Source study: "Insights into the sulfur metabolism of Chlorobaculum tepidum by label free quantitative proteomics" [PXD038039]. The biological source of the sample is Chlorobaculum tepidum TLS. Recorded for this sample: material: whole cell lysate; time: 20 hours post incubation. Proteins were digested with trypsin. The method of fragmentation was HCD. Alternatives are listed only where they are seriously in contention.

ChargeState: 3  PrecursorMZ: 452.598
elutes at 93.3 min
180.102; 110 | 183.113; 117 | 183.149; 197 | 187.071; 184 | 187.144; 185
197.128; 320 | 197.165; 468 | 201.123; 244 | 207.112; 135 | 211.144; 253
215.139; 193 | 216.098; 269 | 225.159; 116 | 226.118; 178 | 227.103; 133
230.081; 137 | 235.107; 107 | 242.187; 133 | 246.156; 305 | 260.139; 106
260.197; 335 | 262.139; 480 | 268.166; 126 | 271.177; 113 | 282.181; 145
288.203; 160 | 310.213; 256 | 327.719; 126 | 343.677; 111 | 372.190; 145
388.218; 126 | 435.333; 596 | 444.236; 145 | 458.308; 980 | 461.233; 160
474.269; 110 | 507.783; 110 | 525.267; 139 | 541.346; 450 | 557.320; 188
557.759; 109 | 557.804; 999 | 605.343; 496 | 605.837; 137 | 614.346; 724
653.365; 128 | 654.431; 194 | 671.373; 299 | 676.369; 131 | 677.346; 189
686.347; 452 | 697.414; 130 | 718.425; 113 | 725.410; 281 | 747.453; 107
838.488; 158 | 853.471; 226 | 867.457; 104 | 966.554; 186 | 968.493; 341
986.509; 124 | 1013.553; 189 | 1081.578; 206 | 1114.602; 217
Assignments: 262.139 = y2; 461.233 = y4; 671.373 = y6; 1013.553 = y8; 1114.602 = y9; 557.804 = y9^2; 614.346 = y10^2; 242.187 = b2; 605.343 = b10^2; 372.190 = y3-H2O; 653.365 = y6-H2O; 605.837 = y10-NH3^2; 225.159 = b2-NH3; 282.181 = int PLA; 444.236 = int TWR; 525.267 = int PLAQD; 557.320 = int ITWR
Candidates:
  KITWRPLAQDK (near certain, 99%)
PTMs: none
Theoretical neutral mass: 1354.7721 Da
Cleavages seen: 7 of 10
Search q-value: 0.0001
Taxon: Chlorobaculum tepidum
Neutral mass: 1354.772 Da
Order taken from the database: W4-R5, P6-L7, A8-Q9